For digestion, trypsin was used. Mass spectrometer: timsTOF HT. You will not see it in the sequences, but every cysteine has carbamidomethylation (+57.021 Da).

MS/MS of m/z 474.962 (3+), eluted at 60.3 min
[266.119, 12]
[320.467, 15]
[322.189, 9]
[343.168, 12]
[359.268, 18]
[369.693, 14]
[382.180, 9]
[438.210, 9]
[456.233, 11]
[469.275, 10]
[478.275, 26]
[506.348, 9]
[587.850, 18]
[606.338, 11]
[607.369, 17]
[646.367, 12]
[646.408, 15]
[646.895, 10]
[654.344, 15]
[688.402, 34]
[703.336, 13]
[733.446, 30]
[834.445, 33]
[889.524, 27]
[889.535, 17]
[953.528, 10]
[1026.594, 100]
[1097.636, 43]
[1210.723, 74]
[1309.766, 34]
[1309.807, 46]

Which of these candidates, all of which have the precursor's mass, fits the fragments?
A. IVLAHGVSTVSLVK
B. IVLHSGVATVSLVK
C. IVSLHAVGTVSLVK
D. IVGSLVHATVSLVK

Candidate A.

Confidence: very strong
Peak labels: 322.189 [internal LAH] | 359.268 [y3] | 646.408 [y6] | 733.446 [y7] | 889.535 [y9] | 1026.594 [y10] | 1097.636 [y11] | 1210.723 [y12] | 1309.766 [y13]